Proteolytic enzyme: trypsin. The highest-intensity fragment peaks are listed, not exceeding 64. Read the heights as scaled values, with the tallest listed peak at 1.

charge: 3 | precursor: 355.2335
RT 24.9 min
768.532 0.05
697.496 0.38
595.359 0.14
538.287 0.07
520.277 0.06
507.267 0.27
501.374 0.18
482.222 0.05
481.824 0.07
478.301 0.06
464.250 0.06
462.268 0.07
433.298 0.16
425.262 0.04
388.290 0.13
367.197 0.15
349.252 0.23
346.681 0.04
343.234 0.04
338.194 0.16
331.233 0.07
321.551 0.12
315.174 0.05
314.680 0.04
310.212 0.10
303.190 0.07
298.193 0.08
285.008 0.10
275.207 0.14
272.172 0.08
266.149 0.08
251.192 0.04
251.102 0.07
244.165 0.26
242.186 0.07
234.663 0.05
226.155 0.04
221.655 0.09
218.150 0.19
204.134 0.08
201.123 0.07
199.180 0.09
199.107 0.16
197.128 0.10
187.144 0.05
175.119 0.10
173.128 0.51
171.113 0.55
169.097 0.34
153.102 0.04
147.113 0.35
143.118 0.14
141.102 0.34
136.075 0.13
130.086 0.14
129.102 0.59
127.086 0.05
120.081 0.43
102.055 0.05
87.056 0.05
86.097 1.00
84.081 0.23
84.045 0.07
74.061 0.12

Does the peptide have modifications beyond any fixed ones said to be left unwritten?
No modifications to list.

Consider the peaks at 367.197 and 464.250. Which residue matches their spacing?
The residue mass of proline (P) is 97.053, which matches the gap of 97.053.

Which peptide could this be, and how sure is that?
TPPAPVLIKK
How sure: firm

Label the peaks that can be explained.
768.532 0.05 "y(7)"
697.496 0.38 "y(6)"
595.359 0.14 "unassigned"
538.287 0.07 "unassigned"
520.277 0.06 "unassigned"
507.267 0.27 "unassigned"
501.374 0.18 "y(4)"
482.222 0.05 "unassigned"
481.824 0.07 "y(9)²⁺"
478.301 0.06 "PAPVL internal"
464.250 0.06 "b(5)"
462.268 0.07 "PPAPV internal"
433.298 0.16 "y(8)²⁺"
425.262 0.04 "unassigned"
388.290 0.13 "y(3)"
367.197 0.15 "b(4)"
349.252 0.23 "y(6)²⁺"
346.681 0.04 "unassigned"
343.234 0.04 "unassigned"
338.194 0.16 "unassigned"
331.233 0.07 "unassigned"
321.551 0.12 "y(9)³⁺"
315.174 0.05 "unassigned"
314.680 0.04 "unassigned"
310.212 0.10 "PVL internal"
303.190 0.07 "unassigned"
298.193 0.08 "unassigned"
285.008 0.10 "unassigned"
275.207 0.14 "y(2)"
272.172 0.08 "unassigned"
266.149 0.08 "PPA internal"
251.192 0.04 "y(4)²⁺"
251.102 0.07 "unassigned"
244.165 0.26 "unassigned"
242.186 0.07 "unassigned"
234.663 0.05 "unassigned"
226.155 0.04 "unassigned"
221.655 0.09 "unassigned"
218.150 0.19 "unassigned"
204.134 0.08 "unassigned"
201.123 0.07 "unassigned"
199.180 0.09 "unassigned"
199.107 0.16 "b(2)"
197.128 0.10 "unassigned"
187.144 0.05 "unassigned"
175.119 0.10 "unassigned"
173.128 0.51 "unassigned"
171.113 0.55 "a(2)"
169.097 0.34 "unassigned"
153.102 0.04 "unassigned"
147.113 0.35 "y(1)"
143.118 0.14 "unassigned"
141.102 0.34 "unassigned"
136.075 0.13 "unassigned"
130.086 0.14 "y(1)-NH3"
129.102 0.59 "y(1)-H2O"
127.086 0.05 "unassigned"
120.081 0.43 "unassigned"
102.055 0.05 "unassigned"
87.056 0.05 "unassigned"
86.097 1.00 "imm(L/I)"
84.081 0.23 "imm(K-NH3)"
84.045 0.07 "unassigned"
74.061 0.12 "y(1)²⁺"